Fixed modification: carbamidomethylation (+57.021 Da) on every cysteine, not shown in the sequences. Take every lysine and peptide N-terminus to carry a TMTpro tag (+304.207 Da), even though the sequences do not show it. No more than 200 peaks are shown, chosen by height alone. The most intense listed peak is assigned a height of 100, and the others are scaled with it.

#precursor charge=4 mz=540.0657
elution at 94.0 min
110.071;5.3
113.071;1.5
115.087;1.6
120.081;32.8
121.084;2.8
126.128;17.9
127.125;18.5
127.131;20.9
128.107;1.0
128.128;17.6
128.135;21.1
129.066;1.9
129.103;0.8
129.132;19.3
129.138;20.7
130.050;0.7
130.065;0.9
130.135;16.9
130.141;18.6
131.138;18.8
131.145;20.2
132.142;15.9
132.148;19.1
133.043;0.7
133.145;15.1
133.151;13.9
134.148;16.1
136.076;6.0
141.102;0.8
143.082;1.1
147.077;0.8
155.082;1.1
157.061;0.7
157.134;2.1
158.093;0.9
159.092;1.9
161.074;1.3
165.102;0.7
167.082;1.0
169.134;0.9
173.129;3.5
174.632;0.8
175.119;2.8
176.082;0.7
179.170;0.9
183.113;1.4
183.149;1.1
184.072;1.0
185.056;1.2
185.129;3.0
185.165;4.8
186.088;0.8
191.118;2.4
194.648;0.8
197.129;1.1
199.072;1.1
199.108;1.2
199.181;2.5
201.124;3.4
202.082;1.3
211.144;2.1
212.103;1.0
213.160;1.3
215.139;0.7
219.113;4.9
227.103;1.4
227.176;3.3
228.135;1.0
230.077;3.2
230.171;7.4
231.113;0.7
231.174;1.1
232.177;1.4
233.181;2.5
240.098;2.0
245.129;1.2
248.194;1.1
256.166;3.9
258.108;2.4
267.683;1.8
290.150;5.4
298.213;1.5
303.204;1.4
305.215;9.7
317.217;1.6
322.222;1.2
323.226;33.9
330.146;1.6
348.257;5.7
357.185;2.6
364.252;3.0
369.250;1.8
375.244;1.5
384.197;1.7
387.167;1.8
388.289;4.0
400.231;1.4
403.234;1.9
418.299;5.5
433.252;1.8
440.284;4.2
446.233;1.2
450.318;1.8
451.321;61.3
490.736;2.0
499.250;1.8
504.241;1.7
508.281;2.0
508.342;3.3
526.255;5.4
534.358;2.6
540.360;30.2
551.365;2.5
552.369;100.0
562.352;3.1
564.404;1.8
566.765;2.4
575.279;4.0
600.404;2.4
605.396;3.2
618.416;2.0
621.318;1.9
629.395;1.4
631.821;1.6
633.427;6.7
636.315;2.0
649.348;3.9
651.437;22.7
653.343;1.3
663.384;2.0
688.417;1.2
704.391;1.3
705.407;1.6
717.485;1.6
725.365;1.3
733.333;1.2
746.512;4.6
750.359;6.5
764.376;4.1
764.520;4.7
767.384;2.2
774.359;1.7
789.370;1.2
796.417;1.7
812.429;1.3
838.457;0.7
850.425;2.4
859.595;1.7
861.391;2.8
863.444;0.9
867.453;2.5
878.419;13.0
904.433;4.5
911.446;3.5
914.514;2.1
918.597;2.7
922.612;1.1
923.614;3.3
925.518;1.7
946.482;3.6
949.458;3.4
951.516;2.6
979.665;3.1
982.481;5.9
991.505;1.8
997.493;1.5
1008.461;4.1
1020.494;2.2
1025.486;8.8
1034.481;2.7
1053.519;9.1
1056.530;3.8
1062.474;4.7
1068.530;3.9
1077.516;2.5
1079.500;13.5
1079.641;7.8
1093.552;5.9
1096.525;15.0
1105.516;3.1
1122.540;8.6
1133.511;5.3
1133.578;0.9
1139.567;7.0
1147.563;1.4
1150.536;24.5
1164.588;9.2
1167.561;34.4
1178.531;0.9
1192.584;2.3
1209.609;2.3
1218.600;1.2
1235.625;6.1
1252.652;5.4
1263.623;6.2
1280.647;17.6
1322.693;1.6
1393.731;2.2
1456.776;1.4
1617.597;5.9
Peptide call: NDSEQFAALLLVTK (99%)
Modifications: only the fixed ones
Formula: C85[13C]14H163N19[15N]4O29
Intensity explained: 67%
Bond coverage: 11 of 13
Neutral mass: 2156.234 Da
Stretches of unproven order: N1-S3
Assigned peaks: 451.321: y1 | 552.369: y2 | 651.437: y3 | 764.520: y4 | 621.318: b3 | 750.359: b4 | 878.419: b5 | 1025.486: b6 | 1096.525: b7 | 1167.561: b8 | 1280.647: b9 | 1393.731: b10 | 534.358: y2-H2O | 267.683: y2-H2O(2+) | 633.427: y3-H2O | 317.217: y3-H2O(2+) | 746.512: y4-H2O | 859.595: y5-H2O | 733.333: b4-NH3 | 861.391: b5-NH3 | 1008.461: b6-NH3 | 1079.500: b7-NH3 | 1150.536: b8-NH3 | 1263.623: b9-NH3 | 850.425: a5 | 997.493: a6 | 1068.530: a7 | 1139.567: a8 | 1252.652: a9 | 115.087: internal AA-CO | 143.082: internal AA | 157.134: internal AL-CO | 173.129: internal VT-CO | 183.113: internal VT-H2O | 185.129: internal AL | 185.165: internal LV-CO | 191.118: internal FA-CO | 199.181: internal LL-CO | 201.124: internal VT | 213.160: internal LV | 219.113: internal FA | 227.176: internal LL | 240.098: internal EQ-H2O | 256.166: internal AAL | 258.108: internal EQ | 290.150: internal FAA | 298.213: internal ALL | 369.250: internal AALL | 403.234: internal FAAL | 120.081: imm. F | 305.215: intact tag | 126.128: tag reporter | 127.125: tag reporter | 127.131: tag reporter | 128.128: tag reporter | 128.135: tag reporter | 129.132: tag reporter | 129.138: tag reporter | 130.135: tag reporter | 130.141: tag reporter | 131.138: tag reporter | 131.145: tag reporter | 132.142: tag reporter | 132.148: tag reporter | 133.145: tag reporter | 133.151: tag reporter | 134.148: tag reporter | 121.084: imm. F iso1

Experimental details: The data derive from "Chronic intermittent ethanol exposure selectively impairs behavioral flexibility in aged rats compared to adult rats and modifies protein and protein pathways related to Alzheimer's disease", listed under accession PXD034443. The specimen is from Rattus norvegicus. The sample: material: hippocampus; time: young adult (8 weeks old at start); tmt mix: ethanol gavage and water gavage rats; fraction: 2. Cleavage enzyme: trypsin. Data acquired on Q Exactive HF.